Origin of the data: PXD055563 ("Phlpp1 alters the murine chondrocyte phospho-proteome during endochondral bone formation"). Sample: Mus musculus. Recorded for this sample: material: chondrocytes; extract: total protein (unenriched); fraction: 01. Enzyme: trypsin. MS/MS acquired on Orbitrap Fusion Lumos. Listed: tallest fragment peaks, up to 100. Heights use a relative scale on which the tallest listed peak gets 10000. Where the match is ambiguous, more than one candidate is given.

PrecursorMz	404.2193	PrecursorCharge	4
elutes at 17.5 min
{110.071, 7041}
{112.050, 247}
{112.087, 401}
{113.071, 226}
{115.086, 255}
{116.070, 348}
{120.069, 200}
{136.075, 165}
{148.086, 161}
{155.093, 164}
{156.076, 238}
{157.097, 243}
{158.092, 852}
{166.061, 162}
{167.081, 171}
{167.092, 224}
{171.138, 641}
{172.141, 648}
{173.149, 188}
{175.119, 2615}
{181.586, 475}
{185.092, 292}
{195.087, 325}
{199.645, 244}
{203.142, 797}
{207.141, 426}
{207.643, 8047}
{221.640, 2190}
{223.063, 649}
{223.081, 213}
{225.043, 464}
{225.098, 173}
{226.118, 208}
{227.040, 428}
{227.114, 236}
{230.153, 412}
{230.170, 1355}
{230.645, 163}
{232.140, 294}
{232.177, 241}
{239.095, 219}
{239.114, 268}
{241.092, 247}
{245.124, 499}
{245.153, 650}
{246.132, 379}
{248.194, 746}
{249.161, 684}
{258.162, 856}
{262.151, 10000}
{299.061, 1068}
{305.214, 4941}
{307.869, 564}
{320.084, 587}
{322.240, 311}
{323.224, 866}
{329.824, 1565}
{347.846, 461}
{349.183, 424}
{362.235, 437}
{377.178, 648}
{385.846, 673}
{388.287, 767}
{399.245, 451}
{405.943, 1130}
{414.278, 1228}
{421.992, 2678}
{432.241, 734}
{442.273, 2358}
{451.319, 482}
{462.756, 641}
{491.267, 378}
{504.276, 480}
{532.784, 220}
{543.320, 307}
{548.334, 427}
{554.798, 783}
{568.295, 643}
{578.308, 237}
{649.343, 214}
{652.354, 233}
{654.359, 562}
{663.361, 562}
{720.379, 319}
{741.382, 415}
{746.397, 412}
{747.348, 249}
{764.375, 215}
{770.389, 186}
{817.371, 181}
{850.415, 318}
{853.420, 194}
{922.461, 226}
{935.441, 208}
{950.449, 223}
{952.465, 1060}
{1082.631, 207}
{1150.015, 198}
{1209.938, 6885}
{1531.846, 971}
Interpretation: (tmtpro)-HTM(ox)DK(tmtpro)DSR, confident
Modified residues: a TMTpro tag on the N-terminus, oxidation on M3 and a TMTpro tag on K5; Formula: C54[13C]14H114N16[15N]4O22S; Theoretical neutral mass: 1612.8488 Da; Backbone bonds with an ion: 6 of 7; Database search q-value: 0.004; Organism: Mus musculus; Observed mass: 1612.848 Da; Stretches of unproven order: D4-K5
Peak annotations:
* 175.119 = y1
* 262.151 = y2
* 377.178 = y3
* 462.756 = y5^2+
* 442.273 = b1
* 221.640 = b1^2+
* 543.320 = b2
* 720.379 = b7^2+
* 158.092 = y1-NH3
* 245.124 = y2-NH3
* 741.382 = b4-CH4SO
* 414.278 = a1
* 663.361 = internal DK(tmtpro)D
* 110.071 = imm H
* 112.087 = imm R-NH3
* 305.214 = intact tag